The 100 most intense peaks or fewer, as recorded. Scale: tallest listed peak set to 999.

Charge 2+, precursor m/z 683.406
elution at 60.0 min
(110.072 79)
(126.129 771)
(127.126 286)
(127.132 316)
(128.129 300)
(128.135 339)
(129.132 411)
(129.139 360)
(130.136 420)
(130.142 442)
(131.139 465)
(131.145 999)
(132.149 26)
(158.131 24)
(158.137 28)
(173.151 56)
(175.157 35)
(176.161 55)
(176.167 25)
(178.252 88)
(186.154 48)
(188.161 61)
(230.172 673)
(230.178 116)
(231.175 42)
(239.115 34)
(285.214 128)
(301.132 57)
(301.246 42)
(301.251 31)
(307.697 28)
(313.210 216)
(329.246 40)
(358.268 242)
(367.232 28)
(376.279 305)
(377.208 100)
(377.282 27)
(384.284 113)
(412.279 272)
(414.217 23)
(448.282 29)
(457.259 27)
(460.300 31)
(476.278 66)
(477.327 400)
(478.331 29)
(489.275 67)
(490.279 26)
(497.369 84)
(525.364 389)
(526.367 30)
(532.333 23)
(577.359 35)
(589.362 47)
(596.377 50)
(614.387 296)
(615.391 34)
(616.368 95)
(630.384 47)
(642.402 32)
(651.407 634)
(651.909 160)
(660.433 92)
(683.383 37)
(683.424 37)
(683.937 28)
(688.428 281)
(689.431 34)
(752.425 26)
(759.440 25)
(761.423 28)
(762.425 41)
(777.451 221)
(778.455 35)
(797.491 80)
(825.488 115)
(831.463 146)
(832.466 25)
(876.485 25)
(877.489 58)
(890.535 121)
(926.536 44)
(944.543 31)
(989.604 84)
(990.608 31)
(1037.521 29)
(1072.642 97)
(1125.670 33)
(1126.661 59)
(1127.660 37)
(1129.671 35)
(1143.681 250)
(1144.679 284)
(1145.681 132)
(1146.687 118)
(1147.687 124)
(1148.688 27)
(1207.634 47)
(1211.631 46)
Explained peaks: 376.279 y(1), 477.327 y(2), 614.387 y(3), 777.451 y(4), 890.535 y(5), 989.604 y(6), 377.208 b(1), 476.278 b(2), 589.362 b(3), 752.425 b(4), 358.268 y(1)-H2O, 460.300 y(2)-NH3, 596.377 y(3)-H2O, 759.440 y(4)-H2O, 412.279 b(2)-CH4SO, 525.364 b(3)-CH4SO, 688.428 b(4)-CH4SO, 825.488 b(5)-CH4SO, 926.536 b(6)-CH4SO, 448.282 a(2), 651.407 prec-CH4SO^2+, 414.217 LYH internal, 110.072 H immonium, 230.172 tag ion, 126.129 tag reporter, 127.126 tag reporter, 127.132 tag reporter, 128.129 tag reporter, 128.135 tag reporter, 129.132 tag reporter, 129.139 tag reporter, 130.136 tag reporter, 130.142 tag reporter, 131.139 tag reporter, 131.145 tag reporter, 132.149 tag reporter M+1, 231.175 tag ion M+1, 377.282 y(1) M+1, 478.331 y(2) M+1, 526.367 b(3)-CH4SO M+1, 615.391 y(3) M+1, 651.909 prec-CH4SO^2+ M+1, 689.431 b(4)-CH4SO M+1, 778.455 y(4) M+1, 990.608 y(6) M+1
Shortlist:
  (tmt)-M(ox)VLYHTK(tmt)	high, 99%
Chemical formula: C57[13C]8H106N12[15N]2O15S; Calculated monoisotopic mass: 1364.7892 Da; Bonds covered: 6 of 6; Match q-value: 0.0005; Protein's organism: Desulfitobacterium hafniense; Measured neutral mass: 1364.797 Da; Order taken from the database: none

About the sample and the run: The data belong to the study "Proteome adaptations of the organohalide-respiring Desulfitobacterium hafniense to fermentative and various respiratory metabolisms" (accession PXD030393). This sample is of Desulfitobacterium hafniense DCB-2 origin. The sample: strain: DCB-2; material: cells; extract: OFF-Gel peptide fraction; fraction: 12. The protein sample was treated with trypsin for digestion. Peptides were fragmented with HCD and the spectra were recorded on Orbitrap Fusion Lumos.